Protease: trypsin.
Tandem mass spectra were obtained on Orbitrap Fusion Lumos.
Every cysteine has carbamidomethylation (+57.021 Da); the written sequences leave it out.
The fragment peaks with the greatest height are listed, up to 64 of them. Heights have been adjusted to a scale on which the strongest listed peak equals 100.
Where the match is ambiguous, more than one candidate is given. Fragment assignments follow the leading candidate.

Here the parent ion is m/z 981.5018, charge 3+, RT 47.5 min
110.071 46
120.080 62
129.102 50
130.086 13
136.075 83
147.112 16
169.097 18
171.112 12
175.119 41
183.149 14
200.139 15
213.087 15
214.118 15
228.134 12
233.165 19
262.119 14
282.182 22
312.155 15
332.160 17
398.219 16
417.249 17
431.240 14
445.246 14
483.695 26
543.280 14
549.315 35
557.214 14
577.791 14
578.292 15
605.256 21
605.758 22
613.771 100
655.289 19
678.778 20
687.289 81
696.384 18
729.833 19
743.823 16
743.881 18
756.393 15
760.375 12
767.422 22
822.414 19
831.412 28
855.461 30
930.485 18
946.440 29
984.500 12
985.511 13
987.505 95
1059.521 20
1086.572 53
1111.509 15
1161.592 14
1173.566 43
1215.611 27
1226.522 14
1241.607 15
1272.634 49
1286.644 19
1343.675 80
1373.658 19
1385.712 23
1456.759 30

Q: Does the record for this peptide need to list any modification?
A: Negative.

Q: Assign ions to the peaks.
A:
y1: 147.112
y3: 431.240
y6: 760.375
y7: 831.412
y8: 946.440
y9: 1059.521
y10: 1173.566
y11: 1272.634
y12: 1385.712
y13: 1456.759
b3: 282.182
b4: 445.246
b7: 756.393
b8: 855.461
b9: 984.500
b13: 1373.658
y1-H2O: 129.102
y1-NH3: 130.086
b12-H2O: 1241.607
a2: 183.149
a4: 417.249
PDV internal: 312.155
PAY internal: 332.160
H immonium: 110.071
F immonium: 120.080
Y immonium: 136.075
b9 iso1: 985.511

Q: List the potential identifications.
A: {"IPAYPDVVETSSNLAIVNIDANNTHFK": "99%"}

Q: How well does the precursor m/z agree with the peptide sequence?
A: With a calculated m/z of 981.5013, the error comes to +0.5 ppm.

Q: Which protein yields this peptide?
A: Cytosol non-specific dipeptidase (CTM62_07765, A0A2D3L7S6), residues 334 to 360 (shared; other genes: 13).